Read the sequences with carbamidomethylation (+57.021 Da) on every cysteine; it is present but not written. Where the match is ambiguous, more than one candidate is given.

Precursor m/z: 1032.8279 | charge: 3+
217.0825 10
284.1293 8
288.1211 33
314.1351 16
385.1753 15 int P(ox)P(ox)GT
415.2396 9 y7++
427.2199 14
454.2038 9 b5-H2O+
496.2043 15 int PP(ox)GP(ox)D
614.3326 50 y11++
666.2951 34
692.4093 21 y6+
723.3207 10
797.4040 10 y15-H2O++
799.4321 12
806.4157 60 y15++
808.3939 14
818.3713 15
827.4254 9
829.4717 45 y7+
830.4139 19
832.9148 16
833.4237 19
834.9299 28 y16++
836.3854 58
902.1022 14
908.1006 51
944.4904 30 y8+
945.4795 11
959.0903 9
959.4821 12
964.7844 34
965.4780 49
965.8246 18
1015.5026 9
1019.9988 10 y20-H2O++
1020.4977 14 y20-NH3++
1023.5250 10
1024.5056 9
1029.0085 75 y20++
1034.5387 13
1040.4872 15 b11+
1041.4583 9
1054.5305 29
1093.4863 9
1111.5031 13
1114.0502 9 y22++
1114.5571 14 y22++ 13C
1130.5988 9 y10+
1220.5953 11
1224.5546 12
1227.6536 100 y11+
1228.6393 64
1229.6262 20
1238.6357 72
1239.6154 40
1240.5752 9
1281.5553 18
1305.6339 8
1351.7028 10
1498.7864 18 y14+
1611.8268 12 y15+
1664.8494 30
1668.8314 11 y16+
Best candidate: GFP(ox)GPP(ox)GP(ox)DGLP(ox)GSMGP(ox)P(ox)GTPSVDHGFLVTR
ID confidence: 0.20
Competing matches: GFP(ox)GP(ox)P(ox)GPDGLP(ox)GSMGP(ox)P(ox)GTPSVDHGFLVTR [0.15]
Same sequence; the site is what is uncertain.
Precursor neutral mass: 3095.462 Da

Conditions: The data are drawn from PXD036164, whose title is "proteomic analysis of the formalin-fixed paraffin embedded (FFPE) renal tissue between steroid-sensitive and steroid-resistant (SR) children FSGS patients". The analysed material came from Homo sapiens. Sample details: material: kidney biopsy, formalin-fixed paraffin-embedded; clinical group: focal segmental glomerulosclerosis (children). Proteolytic enzyme: trypsin. Fragmentation: HCD; instrument: Q Exactive HF.